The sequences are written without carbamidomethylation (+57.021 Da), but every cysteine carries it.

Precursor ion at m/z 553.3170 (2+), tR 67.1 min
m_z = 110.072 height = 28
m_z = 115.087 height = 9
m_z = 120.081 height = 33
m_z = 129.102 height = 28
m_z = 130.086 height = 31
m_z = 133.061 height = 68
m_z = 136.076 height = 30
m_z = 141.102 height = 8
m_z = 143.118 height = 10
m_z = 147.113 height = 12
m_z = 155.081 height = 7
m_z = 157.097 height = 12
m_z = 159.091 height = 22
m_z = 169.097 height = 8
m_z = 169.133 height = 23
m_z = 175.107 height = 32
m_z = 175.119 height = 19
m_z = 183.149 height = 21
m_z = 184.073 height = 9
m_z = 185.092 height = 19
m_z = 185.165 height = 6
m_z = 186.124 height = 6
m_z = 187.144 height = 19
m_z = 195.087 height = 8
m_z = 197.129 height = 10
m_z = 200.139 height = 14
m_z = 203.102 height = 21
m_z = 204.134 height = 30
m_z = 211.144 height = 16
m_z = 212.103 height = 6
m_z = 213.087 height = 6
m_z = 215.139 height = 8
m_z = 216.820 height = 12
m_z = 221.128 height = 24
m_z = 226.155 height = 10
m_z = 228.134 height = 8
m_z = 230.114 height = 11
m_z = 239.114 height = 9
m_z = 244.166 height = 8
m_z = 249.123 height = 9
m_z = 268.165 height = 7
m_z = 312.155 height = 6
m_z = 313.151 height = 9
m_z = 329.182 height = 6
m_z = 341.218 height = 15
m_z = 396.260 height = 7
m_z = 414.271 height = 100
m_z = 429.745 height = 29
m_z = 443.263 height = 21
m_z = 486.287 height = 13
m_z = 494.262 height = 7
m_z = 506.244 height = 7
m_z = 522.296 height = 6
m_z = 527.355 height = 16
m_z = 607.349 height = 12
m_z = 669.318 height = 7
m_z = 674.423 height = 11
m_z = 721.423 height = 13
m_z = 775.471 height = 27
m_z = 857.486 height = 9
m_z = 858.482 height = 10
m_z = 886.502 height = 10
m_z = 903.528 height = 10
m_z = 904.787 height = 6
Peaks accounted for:
y1 +K 147.11
y2 +G 204.13
y4 +PL 414.27
y5 +L 527.36
y6 +F 674.42
y7 +T 775.47
y8 +Q 903.53
b2 +TT 203.10
y1-H2O 129.10
y1-NH3 130.09
y2-H2O 186.12
y4-H2O 396.26
y8-NH3 886.50
y8-H2O^2+ 443.26
b2-H2O 185.09
b3-H2O 313.15
a2 175.11
int(PLG) 268.17
Imm-F 120.08
Leading candidate: TTQTFLPLGK [very strong]
Chemical formula: C51H84N12O15; Precursor mass error: +1.4 ppm; Share of listed intensity explained: 41%; Cleavages seen: 7 of 9; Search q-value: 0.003; Protein: Allantoicase (A0A0F7SUX7); Residues: 469-478; Protein's organism: Phaffia rhodozyma; Measured neutral mass: 1104.619 Da; Termini: one end was not made by the enzyme; Stretches of unproven order: P7-L8

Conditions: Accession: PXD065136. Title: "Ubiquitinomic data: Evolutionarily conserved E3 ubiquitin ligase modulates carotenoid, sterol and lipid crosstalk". The sample under study is from Phaffia rhodozyma. The peptides result from digestion with trypsin. Instrument: Q Exactive HF-X; fragmentation: HCD.